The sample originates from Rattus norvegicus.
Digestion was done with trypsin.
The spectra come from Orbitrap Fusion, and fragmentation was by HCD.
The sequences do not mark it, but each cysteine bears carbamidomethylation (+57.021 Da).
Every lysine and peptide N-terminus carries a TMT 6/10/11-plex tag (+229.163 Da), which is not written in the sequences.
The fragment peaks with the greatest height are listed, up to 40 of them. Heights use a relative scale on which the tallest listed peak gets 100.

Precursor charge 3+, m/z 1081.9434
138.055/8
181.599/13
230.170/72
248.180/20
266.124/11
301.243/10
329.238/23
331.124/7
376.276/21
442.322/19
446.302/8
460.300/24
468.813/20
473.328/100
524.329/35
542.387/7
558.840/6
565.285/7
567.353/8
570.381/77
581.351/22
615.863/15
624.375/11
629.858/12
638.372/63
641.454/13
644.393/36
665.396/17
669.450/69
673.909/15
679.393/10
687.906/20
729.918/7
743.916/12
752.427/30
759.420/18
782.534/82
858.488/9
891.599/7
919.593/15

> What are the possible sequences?
1) VLQVLHQNNVELVNIGGTDIVDGNPK [0.99]

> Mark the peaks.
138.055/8 ?
181.599/13 ?
230.170/72 whole tag
248.180/20 ?
266.124/11 int(HQ)
301.243/10 a1
329.238/23 b1
331.124/7 int(GGTD)
376.276/21 y1
442.322/19 b2
446.302/8 ?
460.300/24 b6++
468.813/20 ?
473.328/100 y2
524.329/35 b7++
542.387/7 a3
558.840/6 ?
565.285/7 ?
567.353/8 ?
570.381/77 b3
581.351/22 b8++
615.863/15 ?
624.375/11 ?
629.858/12 b9-NH3++
638.372/63 b9++
641.454/13 a4
644.393/36 y4
665.396/17 ?
669.450/69 b4
673.909/15 ?
679.393/10 b10-NH3++
687.906/20 b10++
729.918/7 ?
743.916/12 b11-NH3++
752.427/30 b11++
759.420/18 y5
782.534/82 b5
858.488/9 y6
891.599/7 a6
919.593/15 b6